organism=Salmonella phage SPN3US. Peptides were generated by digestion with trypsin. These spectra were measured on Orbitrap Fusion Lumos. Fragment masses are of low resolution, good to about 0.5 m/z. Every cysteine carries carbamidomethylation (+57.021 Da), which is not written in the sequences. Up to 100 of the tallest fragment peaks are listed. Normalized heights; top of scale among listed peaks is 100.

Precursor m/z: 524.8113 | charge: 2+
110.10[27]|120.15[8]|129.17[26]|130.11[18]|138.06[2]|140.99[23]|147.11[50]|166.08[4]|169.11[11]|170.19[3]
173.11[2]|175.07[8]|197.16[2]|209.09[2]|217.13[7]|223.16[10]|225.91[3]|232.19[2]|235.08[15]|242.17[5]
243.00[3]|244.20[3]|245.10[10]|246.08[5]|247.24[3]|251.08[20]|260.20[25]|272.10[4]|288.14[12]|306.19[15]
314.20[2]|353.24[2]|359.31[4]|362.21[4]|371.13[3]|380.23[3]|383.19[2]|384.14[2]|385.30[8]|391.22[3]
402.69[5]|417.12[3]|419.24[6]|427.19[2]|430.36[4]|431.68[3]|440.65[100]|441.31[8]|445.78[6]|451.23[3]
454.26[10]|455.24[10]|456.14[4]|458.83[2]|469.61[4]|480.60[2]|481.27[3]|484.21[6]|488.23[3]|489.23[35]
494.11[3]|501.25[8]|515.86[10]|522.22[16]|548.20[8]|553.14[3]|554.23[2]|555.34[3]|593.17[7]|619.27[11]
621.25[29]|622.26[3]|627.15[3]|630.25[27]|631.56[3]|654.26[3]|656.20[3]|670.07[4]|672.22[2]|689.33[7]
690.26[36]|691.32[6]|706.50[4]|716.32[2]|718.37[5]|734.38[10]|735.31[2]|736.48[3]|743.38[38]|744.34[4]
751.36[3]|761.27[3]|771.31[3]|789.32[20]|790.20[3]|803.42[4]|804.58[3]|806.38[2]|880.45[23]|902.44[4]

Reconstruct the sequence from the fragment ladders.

Precursor neutral mass is 1047.608 Da (m/z 524.8113, charge state 2+).

y ladder from the C-terminus, baseline water + proton = 19.018:
y1 147.11: +128.09 = K/Q
y2 260.20: +113.09 = L/I
y3 359.31: +99.11 = V
y4 430.36: +71.05 = A
y5 501.25: +70.89 = A
y6 630.25: +129.00 = E
y7 743.38: +113.13 = L/I
y8 880.45: +137.07 = H
Beyond the last y ion, up to the whole peptide (MH+): 168.17 = tentatively A + P, order unknown

b-ion ladder, read starting at the N-terminus, from a single proton (1.007):
b2 169.11: +168.10 = tentatively A + P, order unknown
b3 306.19: +137.08 = H
b4 419.24: +113.05 = L/I
b5 548.20: +128.96 = E
b6 619.27: +71.07 = A
b7 690.26: +70.99 = A
b8 789.32: +99.06 = V
b9 902.44: +113.12 = L/I
MH+ less water exceeds the last b ion by 128.16, corresponding to K/Q

That gives <168.10>HLEAAVL(K/Q); these steps do not settle the rest. Mass does not tell L from I, so L stands for either.

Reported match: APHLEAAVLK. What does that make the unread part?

- AP: calculated 168.090, observed 168.10
Its calculated mass is 1047.608 Da, and the precursor gives 1047.608.

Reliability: near certain
Interpreted peaks: 110.10: imm. H | 129.17: y1-H2O+ | 140.99: a2+ | 147.11: y1+ | 169.11: b2+ | 251.08: y5++ | 260.20: y2+ | 288.14: b3-H2O+ | 306.19: b3+ | 359.31: y3+ | 391.22: a4+ | 419.24: b4+ | 430.36: y4+ | 440.65: y8++ | 489.23: y9++ | 501.25: y5+ | 515.86: parent-H2O++ | 548.20: b5+ | 619.27: b6+ | 630.25: y6+ | 672.22: b7-H2O+ | 690.26: b7+ | 691.32: b7+ isotope | 743.38: y7+ | 744.34: y7+ isotope | 771.31: b8-H2O+ | 789.32: b8+ | 790.20: b8+ isotope | 880.45: y8+ | 902.44: b9+